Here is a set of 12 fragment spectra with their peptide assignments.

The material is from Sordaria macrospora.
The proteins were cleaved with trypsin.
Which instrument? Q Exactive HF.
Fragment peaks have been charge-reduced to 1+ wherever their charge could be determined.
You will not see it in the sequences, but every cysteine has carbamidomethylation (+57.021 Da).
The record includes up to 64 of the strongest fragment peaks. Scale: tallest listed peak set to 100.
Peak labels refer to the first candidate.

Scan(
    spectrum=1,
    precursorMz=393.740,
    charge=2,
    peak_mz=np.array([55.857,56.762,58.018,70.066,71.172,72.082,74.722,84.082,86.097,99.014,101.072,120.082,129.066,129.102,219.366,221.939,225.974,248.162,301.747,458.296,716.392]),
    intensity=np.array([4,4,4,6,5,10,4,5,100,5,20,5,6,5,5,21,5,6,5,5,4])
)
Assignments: 248.162 [y2] | 458.296 [y4] | 129.066 [b2] | 129.102 [y1-H2O] | 101.072 [a2] | 70.066 [imm P] | 84.082 [imm K-NH3] | 86.097 [imm L/I]
Top hit: GAISPLTK (prob. 90%)

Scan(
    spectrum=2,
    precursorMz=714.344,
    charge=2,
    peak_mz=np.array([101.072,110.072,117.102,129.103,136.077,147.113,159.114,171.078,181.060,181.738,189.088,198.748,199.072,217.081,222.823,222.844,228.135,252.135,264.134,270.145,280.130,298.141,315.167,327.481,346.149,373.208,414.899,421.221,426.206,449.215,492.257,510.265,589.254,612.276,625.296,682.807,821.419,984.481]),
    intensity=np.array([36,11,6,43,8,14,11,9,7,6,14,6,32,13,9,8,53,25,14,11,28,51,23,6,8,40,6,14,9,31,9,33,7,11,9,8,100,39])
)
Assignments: 147.113 [y1] | 373.208 [y3] | 510.265 [y4] | 625.296 [y5] | 821.419 [y7] | 984.481 [y8] | 217.081 [b2] | 129.103 [y1-H2O] | 492.257 [y4-H2O] | 199.072 [b2-H2O] | 298.141 [b3-H2O] | 189.088 [a2] | 228.135 [internal VQ] | 315.167 [internal SVQ] | 449.215 [internal PVDH] | 101.072 [imm Q] | 110.072 [imm H] | 136.077 [imm Y]
Top hit: ESVQYPVDHPEK (prob. 99%)

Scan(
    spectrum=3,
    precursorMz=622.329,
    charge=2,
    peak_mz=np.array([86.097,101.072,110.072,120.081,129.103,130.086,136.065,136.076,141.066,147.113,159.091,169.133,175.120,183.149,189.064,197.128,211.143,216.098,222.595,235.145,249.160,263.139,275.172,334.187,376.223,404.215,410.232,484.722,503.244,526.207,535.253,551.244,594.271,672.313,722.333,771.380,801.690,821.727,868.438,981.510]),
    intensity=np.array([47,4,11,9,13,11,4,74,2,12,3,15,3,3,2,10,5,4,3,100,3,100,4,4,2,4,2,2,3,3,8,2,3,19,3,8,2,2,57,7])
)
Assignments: 147.113 [y1] | 275.172 [y3] | 404.215 [y4] | 535.253 [y5] | 672.313 [y6] | 771.380 [y7] | 868.438 [y8] | 981.510 [y9] | 263.139 [b2] | 376.223 [b3] | 129.103 [y1-H2O] | 130.086 [y1-NH3] | 235.145 [a2] | 169.133 [internal PV-CO] | 183.149 [internal LP-CO] | 197.128 [internal PV] | 211.143 [internal LP] | 334.187 [internal PVH] | 594.271 [internal PVHME] | 86.097 [imm L/I] | 110.072 [imm H] | 136.076 [imm Y]
Top hit: VYLPVHMEGAK (prob. 99%)

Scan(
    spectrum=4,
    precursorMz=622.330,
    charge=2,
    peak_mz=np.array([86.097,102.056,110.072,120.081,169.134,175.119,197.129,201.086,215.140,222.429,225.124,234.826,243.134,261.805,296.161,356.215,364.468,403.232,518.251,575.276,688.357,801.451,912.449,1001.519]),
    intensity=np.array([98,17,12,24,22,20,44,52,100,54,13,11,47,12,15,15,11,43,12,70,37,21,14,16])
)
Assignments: 175.119 [y1] | 403.232 [y3] | 518.251 [y4] | 575.276 [y5] | 688.357 [y6] | 801.451 [y7] | 1001.519 [y9] | 243.134 [b2] | 225.124 [b2-H2O] | 296.161 [b3-H2O] | 102.056 [a1] | 215.140 [a2] | 201.086 [internal AE] | 356.215 [internal ELL] | 86.097 [imm L/I]
Top hit: ELAELLGDVER (prob. 99%)

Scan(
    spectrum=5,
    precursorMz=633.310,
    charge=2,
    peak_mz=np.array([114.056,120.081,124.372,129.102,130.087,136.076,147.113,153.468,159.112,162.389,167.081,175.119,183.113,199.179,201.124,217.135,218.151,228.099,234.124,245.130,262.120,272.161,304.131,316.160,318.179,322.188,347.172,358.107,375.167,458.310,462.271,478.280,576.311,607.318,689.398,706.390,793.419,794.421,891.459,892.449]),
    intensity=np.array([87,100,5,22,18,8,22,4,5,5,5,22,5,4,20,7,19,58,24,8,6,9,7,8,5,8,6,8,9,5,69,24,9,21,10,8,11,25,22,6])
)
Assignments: 147.113 [y1] | 218.151 [y2] | 462.271 [y4] | 576.311 [y5] | 689.398 [y6] | 891.459 [y8] | 114.056 [b1] | 228.099 [b2] | 375.167 [b3] | 129.102 [y1-H2O] | 130.087 [y1-NH3] | 201.124 [y2-NH3] | 347.172 [a3] | 217.135 [internal PF-CO] | 234.124 [internal NF-CO] | 245.130 [internal PF] | 262.120 [internal NF] | 120.081 [imm F]
Top hit: (+42.01)-ANFSDLNPFAK (prob. 99%)

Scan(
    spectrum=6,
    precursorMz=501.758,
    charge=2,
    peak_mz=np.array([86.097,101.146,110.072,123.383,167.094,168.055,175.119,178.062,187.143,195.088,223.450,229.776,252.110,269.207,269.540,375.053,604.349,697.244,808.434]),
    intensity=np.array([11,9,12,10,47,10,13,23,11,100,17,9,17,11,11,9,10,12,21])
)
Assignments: 175.119 [y1] | 604.349 [y6] | 808.434 [y8] | 195.088 [b2] | 252.110 [b3] | 167.094 [a2] | 110.072 [imm H]
Top hit: GHGFTGVTAR (prob. 90%)

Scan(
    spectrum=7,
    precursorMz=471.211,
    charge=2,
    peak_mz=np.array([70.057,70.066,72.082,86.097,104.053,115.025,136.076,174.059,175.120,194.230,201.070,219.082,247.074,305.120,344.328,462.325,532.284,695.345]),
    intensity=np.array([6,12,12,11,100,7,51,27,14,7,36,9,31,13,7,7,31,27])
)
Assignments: 175.120 [y1] | 532.284 [y5] | 695.345 [y6] | 247.074 [b2] | 219.082 [a2] | 72.082 [imm V] | 104.053 [imm M] | 136.076 [imm Y]
Top hit: MDYGSNVR (prob. 90%)

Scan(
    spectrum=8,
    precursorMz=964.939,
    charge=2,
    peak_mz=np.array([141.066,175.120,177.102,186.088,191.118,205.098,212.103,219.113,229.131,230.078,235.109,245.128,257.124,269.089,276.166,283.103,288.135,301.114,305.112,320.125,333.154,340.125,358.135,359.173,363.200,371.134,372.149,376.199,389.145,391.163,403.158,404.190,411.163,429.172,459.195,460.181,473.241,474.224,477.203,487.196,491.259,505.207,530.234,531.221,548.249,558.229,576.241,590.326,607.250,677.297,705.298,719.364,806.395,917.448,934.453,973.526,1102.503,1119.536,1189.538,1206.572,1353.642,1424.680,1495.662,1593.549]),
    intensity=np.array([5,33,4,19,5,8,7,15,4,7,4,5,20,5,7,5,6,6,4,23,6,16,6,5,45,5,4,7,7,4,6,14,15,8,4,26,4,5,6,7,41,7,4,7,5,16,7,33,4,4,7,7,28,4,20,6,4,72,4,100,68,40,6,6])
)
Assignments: 175.120 [y1] | 276.166 [y2] | 363.200 [y3] | 491.259 [y4] | 590.326 [y5] | 719.364 [y6] | 806.395 [y7] | 934.453 [y8] | 1119.536 [y10] | 1206.572 [y11] | 1353.642 [y12] | 1424.680 [y13] | 205.098 [b2] | 320.125 [b3] | 505.207 [b6] | 576.241 [b7] | 473.241 [y4-H2O] | 1102.503 [y10-NH3] | 1189.538 [y11-NH3] | 487.196 [b6-H2O] | 558.229 [b7-H2O] | 705.298 [b8-H2O] | 177.102 [a2] | 548.249 [a7] | 186.088 [internal GQ] | 191.118 [internal AF-CO] | 219.113 [internal AF] | 229.131 [internal QQ-CO] | 230.078 [internal GDG] | 235.109 [internal FS] | 257.124 [internal QQ] | 301.114 [internal DGGA]
Top hit: FGDGGAAFSGQQSEVQSTR (prob. 99%)

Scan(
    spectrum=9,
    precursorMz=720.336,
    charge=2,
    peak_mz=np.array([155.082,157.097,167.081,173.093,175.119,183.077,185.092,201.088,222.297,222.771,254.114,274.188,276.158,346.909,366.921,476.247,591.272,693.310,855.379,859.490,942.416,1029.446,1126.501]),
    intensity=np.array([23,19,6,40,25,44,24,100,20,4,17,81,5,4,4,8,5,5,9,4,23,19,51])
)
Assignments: 175.119 [y1] | 274.188 [y2] | 476.247 [y4] | 591.272 [y5] | 855.379 [y7] | 942.416 [y8] | 1029.446 [y9] | 1126.501 [y10] | 201.088 [b2] | 183.077 [b2-H2O] | 173.093 [a2] | 157.097 [internal PS-CO] | 167.081 [internal PS-H2O] | 185.092 [internal PS]
Top hit: EAIPSSYTDSDVR (prob. 99%)

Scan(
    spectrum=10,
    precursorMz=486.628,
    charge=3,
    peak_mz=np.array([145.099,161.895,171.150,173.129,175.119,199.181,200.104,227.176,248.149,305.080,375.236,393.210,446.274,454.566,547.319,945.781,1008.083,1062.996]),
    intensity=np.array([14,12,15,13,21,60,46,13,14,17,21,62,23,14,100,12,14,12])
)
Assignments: 175.119 [y1] | 375.236 [y3] | 446.274 [y4] | 547.319 [y5] | 227.176 [b2] | 199.181 [a2] | 200.104 [internal AQ]
Top hit: LIAQVVSSITASLR (prob. 90%)

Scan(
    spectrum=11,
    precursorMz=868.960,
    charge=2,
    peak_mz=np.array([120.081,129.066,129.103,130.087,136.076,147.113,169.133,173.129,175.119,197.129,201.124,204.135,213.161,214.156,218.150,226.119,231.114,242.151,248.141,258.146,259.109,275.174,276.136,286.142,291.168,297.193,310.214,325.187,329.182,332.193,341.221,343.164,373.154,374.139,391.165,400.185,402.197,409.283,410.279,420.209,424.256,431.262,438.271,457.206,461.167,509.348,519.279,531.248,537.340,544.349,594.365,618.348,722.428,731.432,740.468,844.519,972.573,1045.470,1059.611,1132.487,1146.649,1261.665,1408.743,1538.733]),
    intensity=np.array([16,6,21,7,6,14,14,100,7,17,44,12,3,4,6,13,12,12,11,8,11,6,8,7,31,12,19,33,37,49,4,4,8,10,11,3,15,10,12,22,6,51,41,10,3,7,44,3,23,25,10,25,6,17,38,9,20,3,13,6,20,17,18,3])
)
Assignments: 147.113 [y1] | 204.135 [y2] | 291.168 [y3] | 420.209 [y4] | 519.279 [y5] | 618.348 [y6] | 731.432 [y7] | 844.519 [y8] | 972.573 [y10] | 1059.611 [y11] | 1146.649 [y12] | 1261.665 [y13] | 1408.743 [y14] | 201.124 [b2] | 329.182 [b3] | 129.103 [y1-H2O] | 130.087 [y1-NH3] | 402.197 [y4-H2O] | 173.129 [a2] | 129.066 [internal GA] | 213.161 [internal LV] | 214.156 [internal LQ-CO] | 242.151 [internal LQ] | 248.141 [internal QF-CO] | 276.136 [internal QF] | 391.165 [internal QFD] | 120.081 [imm F]
Top hit: SLQFDSSGALLVVESGK (prob. 99%)

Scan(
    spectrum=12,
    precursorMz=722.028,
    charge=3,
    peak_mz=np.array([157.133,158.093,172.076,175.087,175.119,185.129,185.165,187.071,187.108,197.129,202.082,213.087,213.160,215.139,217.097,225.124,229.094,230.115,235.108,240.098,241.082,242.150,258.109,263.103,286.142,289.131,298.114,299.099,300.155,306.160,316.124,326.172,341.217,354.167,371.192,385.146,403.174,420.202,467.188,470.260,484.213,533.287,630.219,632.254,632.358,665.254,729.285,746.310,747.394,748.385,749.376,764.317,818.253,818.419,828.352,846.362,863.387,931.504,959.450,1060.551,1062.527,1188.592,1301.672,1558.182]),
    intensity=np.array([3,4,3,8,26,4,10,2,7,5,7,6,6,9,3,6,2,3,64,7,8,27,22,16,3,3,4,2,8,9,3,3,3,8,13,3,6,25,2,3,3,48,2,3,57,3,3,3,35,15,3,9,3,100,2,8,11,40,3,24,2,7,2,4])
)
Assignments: 175.119 [y1] | 306.160 [y2] | 420.202 [y3] | 533.287 [y4] | 632.358 [y5] | 818.419 [y7] | 931.504 [y8] | 1060.551 [y9] | 1188.592 [y10] | 263.103 [b2] | 665.254 [b6] | 764.317 [b7] | 863.387 [b8] | 158.093 [y1-NH3] | 289.131 [y2-NH3] | 403.174 [y3-NH3] | 746.310 [b7-H2O] | 846.362 [b8-NH3] | 959.450 [b9-NH3] | 235.108 [a2] | 157.133 [internal IA-CO] | 185.129 [internal IA] | 185.165 [internal VL-CO] | 187.071 [internal AD] | 187.108 [internal SV] | 202.082 [internal SN] | 213.160 [internal VL] | 229.094 [internal NN] | 230.115 [internal QE-CO] | 240.098 [internal QE-H2O] | 242.150 [internal LQ] | 258.109 [internal QE] | 286.142 [internal ADV] | 298.114 [internal SNN-H2O] | 300.155 [internal IAD] | 316.124 [internal SNN] | 341.217 [internal VLQ] | 371.192 [internal LQE] | 470.260 [internal VLQE]
Top hit: DFSNNSVVLQEIADVLNMR (prob. 99%)